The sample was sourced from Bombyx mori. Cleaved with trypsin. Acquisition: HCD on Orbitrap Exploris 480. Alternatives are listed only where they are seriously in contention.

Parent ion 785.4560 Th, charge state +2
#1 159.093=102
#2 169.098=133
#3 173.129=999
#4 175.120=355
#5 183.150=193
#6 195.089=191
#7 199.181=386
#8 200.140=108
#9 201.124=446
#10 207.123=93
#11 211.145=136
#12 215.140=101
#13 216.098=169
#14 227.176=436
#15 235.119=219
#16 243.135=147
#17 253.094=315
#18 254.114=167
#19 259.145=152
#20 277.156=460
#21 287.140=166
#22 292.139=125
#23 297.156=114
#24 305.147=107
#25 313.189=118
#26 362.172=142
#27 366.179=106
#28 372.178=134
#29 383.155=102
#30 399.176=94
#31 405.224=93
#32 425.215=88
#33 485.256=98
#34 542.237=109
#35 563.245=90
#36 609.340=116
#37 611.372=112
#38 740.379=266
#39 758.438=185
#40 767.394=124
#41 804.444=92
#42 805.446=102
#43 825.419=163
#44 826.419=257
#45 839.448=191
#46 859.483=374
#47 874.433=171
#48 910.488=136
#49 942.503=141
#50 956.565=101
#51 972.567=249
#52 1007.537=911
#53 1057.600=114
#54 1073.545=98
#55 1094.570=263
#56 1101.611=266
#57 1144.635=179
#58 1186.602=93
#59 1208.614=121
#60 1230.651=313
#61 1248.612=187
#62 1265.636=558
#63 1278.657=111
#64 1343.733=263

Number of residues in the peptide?
Length: 13 residues.

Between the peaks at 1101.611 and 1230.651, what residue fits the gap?
Observed difference: 129.040. Matching residue: glutamate (E). Residue mass: 129.043.

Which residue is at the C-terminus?
Arginine, symbol R.

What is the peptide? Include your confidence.
ILLEELTFTVHVR (confidence 99%)

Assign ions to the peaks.
| m/z | ion |
|---|---|
| 227.176 | b2 |
| 199.181 | a2 |
| 859.483 | y7 |
| 175.120 | y1 |
| 1230.651 | y10 |
| 1101.611 | y9 |
| 1343.733 | y11 |
| 972.567 | y8 |
| 758.438 | y6 |
| 372.178 | LEE internal |
| 485.256 | FTVH internal |

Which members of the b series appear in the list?
b2.

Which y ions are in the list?
y1, y6, y7, y8, y9, y10 and y11.

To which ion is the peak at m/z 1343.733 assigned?
The identity of the m/z 1343.733 peak is y11: the last 11 residues (LEELTFTVHVR), charge 1+.

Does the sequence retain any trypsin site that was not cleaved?
None present.